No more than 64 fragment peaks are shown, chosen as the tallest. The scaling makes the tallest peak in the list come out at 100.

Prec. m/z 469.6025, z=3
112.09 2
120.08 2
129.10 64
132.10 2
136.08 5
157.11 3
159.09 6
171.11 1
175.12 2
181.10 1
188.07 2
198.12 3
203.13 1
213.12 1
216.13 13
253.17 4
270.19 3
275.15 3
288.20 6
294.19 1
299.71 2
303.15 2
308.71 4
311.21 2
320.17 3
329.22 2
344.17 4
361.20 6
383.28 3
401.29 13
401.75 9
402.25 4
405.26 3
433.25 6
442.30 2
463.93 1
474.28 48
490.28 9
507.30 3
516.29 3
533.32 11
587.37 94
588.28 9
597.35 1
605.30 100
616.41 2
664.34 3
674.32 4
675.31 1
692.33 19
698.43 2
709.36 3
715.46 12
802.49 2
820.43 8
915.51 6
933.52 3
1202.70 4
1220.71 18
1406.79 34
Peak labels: [(605.30, "b5"), (587.37, "y4"), (474.28, "y3"), (1406.79, "parent"), (692.33, "b6"), (216.13, "internal SK"), (715.46, "y5"), (401.75, "y6++"), (588.28, "b5-NH3"), (490.28, "b4"), (820.43, "b7"), (361.20, "y2"), (433.25, "b3"), (159.09, "Imm-W"), (915.51, "b8-H2O"), (136.08, "Imm-Y"), (1202.70, "b10"), (674.32, "b6-H2O"), (344.17, "y2-NH3"), (320.17, "b2"), (198.12, "internal SK-H2O"), (383.28, "internal ILR"), (933.52, "b8"), (405.26, "a3"), (664.34, "a6"), (270.19, "internal LR"), (329.22, "internal SKI"), (311.21, "internal SKI-H2O"), (698.43, "y5-NH3"), (802.49, "y6"), (303.15, "b2-NH3"), (112.09, "Imm-R-NH3"), (442.30, "internal SKIL"), (171.11, "internal IG"), (294.19, "y4++"), (463.93, "parent-NH3+++"), (675.31, "b6-NH3")]
Putative peptide: RYIGDSKILRW (near certain)
Molecular formula: C65H103N19O16
Monoisotopic mass: 1405.7830 Da
Precursor error: +1.9 ppm
Backbone bonds with an ion: 9 of 10
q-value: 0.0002
Protein match: Leucine-rich repeat LGI family member 3 (LGI3, Q8N145)
Position in protein: 441-451
Species: Homo sapiens
Precursor neutral mass: 1405.786 Da
Stretches of unproven order: R1-Y2

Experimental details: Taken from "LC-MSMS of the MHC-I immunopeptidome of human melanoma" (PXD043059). Organism of origin: Homo sapiens. Sample details: extract: MHC class I immunoprecipitated peptides. Sample preparation did not include digestion with a protease. The data come from orbitrap.